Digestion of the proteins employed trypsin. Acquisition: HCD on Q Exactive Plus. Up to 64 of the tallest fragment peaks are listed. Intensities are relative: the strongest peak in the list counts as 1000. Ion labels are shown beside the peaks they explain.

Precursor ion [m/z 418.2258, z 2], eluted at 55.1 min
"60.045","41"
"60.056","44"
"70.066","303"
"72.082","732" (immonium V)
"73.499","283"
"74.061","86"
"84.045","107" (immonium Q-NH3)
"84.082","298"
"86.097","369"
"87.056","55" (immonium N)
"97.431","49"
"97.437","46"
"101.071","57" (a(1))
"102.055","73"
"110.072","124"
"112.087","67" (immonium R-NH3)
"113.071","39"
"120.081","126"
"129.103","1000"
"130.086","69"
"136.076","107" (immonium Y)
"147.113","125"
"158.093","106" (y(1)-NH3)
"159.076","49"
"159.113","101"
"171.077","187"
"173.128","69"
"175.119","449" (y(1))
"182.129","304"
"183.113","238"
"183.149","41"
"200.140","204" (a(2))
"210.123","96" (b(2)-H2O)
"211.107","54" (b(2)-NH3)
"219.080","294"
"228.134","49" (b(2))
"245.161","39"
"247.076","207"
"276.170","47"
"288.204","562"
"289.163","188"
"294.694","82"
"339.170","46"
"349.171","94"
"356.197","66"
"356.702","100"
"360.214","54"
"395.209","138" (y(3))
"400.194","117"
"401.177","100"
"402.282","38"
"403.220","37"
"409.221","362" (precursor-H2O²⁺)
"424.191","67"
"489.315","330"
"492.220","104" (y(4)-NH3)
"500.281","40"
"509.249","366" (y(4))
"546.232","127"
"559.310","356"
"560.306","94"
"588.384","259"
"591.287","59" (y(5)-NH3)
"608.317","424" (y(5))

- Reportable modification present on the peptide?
  Modifications to report: none.

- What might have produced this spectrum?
  QVVNGYR (prob. 0.90)

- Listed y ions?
  y1, y3, y4 and y5.